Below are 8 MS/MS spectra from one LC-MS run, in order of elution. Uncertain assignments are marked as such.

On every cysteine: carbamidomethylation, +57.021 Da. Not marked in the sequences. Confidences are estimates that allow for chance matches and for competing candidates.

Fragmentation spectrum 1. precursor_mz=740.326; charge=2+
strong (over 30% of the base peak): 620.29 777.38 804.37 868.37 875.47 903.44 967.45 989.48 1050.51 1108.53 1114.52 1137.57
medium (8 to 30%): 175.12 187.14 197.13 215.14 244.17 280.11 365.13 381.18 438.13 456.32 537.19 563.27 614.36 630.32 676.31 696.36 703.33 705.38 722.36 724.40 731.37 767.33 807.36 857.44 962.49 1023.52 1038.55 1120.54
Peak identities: 563.27 (y5) | 620.29 (y6) | 767.33 (y7) | 868.37 (y8) | 967.45 (y9) | 1114.52 (y10) | 365.13 (b3) | 703.33 (y7-CH4SO) | 804.37 (y8-CH4SO) | 903.44 (y9-CH4SO) | 1050.51 (y10-CH4SO)
Best match: GFCFVTM[Oxidation]GSEEAK with an M+1 precursor
Probability correct: 99%
PTMs: oxidation on M7
Formula: C63H95N15O22S2
Protein's organism: Toxoplasma gondii
Observed mass: 1478.637 Da (M+1 peak)

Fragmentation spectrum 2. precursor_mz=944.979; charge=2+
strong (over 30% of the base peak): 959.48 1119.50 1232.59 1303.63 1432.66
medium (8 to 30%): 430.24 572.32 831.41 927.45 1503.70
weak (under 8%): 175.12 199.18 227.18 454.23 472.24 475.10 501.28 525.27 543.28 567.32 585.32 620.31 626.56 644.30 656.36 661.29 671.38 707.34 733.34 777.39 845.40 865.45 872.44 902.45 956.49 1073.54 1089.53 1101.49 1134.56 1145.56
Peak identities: 175.12 (y1) | 430.24 (y4) | 501.28 (y5) | 572.32 (y6) | 671.38 (y7) | 831.41 (y8) | 902.45 (y9) | 959.48 (y10) | 1119.50 (y11) | 1232.59 (y12) | 1303.63 (y13) | 1432.66 (y14) | 1503.70 (y15) | 227.18 (b2) | 585.32 (b6) | 656.36 (b7) | 1101.49 (y11-H2O) | 567.32 (b6-H2O) | 199.18 (a2)
Best match: LLASAEALCGACVAAPASR with an M+1 precursor
Probability correct: 99%
PTMs: only the fixed ones
Formula: C78H134N24O26S2
Protein's organism: Toxoplasma gondii
Observed mass: 1887.943 Da (M+1 peak)

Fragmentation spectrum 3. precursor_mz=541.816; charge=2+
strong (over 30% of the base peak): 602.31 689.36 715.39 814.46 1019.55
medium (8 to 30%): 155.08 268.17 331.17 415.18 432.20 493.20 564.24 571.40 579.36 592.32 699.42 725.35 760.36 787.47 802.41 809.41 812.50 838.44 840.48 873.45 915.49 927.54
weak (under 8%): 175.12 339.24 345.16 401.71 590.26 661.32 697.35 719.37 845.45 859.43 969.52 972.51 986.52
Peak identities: 175.12 (y1) | 432.20 (y3) | 602.31 (y5) | 715.39 (y6) | 814.46 (y7) | 927.54 (y8) | 155.08 (b2) | 268.17 (b3) | 415.18 (y3-NH3)
Best match: GPIVLGIPCR with an M+1 precursor
Probability correct: 99%
PTMs: only the fixed ones
Formula: C48H84N14O12S
Protein's organism: Toxoplasma gondii
Observed mass: 1081.617 Da (M+1 peak)

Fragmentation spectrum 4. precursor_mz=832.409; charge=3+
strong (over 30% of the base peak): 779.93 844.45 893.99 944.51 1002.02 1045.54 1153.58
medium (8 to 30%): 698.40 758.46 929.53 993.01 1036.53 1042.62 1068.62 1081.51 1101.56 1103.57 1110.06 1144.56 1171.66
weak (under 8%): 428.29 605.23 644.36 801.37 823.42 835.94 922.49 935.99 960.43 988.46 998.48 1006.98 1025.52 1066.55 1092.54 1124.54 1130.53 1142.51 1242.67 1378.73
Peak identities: 758.46 (y6) | 1068.62 (y9) | 698.40 (y12++) | 779.93 (y13++) | 844.45 (y14++) | 893.99 (y15++) | 944.51 (y16++) | 1002.02 (y17++) | 1045.54 (y18++) | 1110.06 (y19++) | 1153.58 (y20++) | 835.94 (y14-NH3++) | 935.99 (y16-NH3++) | 1036.53 (y18-H2O++) | 1101.56 (y19-NH3++)
Best match: GESESDTVEYGNRPNVPYPLLR with an M+3 precursor
Probability correct: 99%
PTMs: none
Formula: C108H166N30O38
Protein's organism: Toxoplasma gondii
Observed mass: 2494.205 Da (M+3 peak)

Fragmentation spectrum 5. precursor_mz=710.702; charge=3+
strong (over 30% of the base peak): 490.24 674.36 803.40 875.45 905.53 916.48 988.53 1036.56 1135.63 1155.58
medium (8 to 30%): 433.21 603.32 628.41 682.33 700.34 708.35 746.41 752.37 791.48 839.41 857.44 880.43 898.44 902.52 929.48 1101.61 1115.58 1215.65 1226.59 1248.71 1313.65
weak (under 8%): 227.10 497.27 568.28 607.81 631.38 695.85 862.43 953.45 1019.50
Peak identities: 433.21 (y5) | 490.24 (y6) | 603.32 (y7) | 674.36 (y8) | 803.40 (y9) | 916.48 (y10) | 1115.58 (y12) | 700.34 (b6-H2O) | 898.44 (b8-H2O) | 497.27 (internal PTVQA)
Best match: ITTESWPTVQAIEALGGSGGR
Probability correct: 90%
PTMs: none
Formula: C92H148N26O32
Protein's organism: Toxoplasma gondii
Observed mass: 2129.084 Da

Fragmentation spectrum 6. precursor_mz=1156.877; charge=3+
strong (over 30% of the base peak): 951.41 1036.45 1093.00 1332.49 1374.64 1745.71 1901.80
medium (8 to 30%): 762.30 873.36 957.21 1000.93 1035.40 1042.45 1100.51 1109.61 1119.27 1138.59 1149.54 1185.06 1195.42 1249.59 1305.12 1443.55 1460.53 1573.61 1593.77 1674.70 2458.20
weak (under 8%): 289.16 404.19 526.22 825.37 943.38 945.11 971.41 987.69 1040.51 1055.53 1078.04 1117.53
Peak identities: 289.16 (y3) | 404.19 (y4) | 762.30 (y7) | 1035.40 (y10) | 1195.42 (y11) | 1332.49 (y12) | 1460.53 (y13) | 1573.61 (y14) | 1674.70 (y15) | 1745.71 (y16) | 873.36 (y16++) | 1901.80 (y18) | 951.41 (y18++) | 1000.93 (y19++) | 1036.45 (y20++) | 1093.00 (y21++) | 1149.54 (y22++) | 1185.06 (y23++) | 526.22 (b5-H2O) | 825.37 (b8-H2O)
Best match: EAVEDEGLQQALLAVGVATIQHCGTDNEDDGGR with an M+1 precursor
Probability correct: 90%
Competing matches: EAVEDEGLQQ[Deamidated]ALLAVGVATIQHCGTDNEDDGGR [5%]
PTMs: only the fixed ones
Formula: C141H227N43O57S
Protein's organism: Toxoplasma gondii
Observed mass: 3467.609 Da (M+1 peak)

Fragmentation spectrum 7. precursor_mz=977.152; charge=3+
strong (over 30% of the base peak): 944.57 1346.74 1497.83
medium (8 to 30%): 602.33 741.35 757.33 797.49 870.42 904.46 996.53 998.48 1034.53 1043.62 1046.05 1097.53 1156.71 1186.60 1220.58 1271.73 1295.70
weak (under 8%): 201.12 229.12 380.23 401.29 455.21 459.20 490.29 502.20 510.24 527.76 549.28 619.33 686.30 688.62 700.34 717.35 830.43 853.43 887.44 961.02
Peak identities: 490.29 (y4) | 619.33 (y5) | 1034.53 (y9) | 1220.58 (y11) | 686.30 (b6) | 757.33 (b7) | 870.42 (b8) | 998.48 (b9) | 1097.53 (b10) | 549.28 (b10++)
Best match: NHSISM[Oxidation]AIQVIQ[Deamidated]ADLADASTVQETLEK
Probability correct: 50%
Competing matches: NHSISM[Oxidation]AIQVIQADLADASTVQETLEK with an M+1 precursor [30%]; NHSISM[Oxidation]AIQVIQADLADASTVQ[Deamidated]ETLEK [5%]
Observed mass: 2928.434 Da

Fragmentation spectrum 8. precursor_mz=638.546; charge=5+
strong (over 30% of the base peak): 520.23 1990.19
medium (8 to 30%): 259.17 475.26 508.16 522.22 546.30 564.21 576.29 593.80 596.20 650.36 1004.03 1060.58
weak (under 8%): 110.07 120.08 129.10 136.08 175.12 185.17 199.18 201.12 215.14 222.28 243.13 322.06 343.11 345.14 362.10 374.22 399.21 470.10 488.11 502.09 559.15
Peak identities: 175.12 (y1) | 374.22 (y3) | 475.26 (y4) | 546.30 (y5) | 399.21 (b6++) | 593.80 (b9++) | 650.36 (b10++) | 110.07 (immonium H) | 120.08 (immonium F) | 136.08 (immonium Y)
Best match: IRDHFQLFELLLSQHQLVFNYATQAR with an M+1 precursor
Probability correct: 30%
Competing matches: IRDHFQLFELLLSQ[Deamidated]HQLVFNYATQAR [30%]; IRDHFQLFELLLSQHQ[Deamidated]LVFNYATQAR [25%]
Protein's organism: Toxoplasma gondii
Observed mass: 3187.694 Da (M+1 peak)

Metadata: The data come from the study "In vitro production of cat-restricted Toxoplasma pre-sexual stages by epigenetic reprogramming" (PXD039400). The study's record names Homo sapiens and Toxoplasma gondii RH. Recorded for this sample: strain: RH AP2XII-1 mAID / AP2XI-2 mAID; material: infected human foreskin fibroblast cells; genotype: AP2XII-1 and AP2XI-2 conditional double knockdown (auxin-inducible degron); treatment: indole-3-acetic acid (AP2 depletion); time: 48 h; medium: DMEM with 10% fetal bovine serum. Enzyme used for proteolysis: trypsin. Acquired on Q Exactive HF.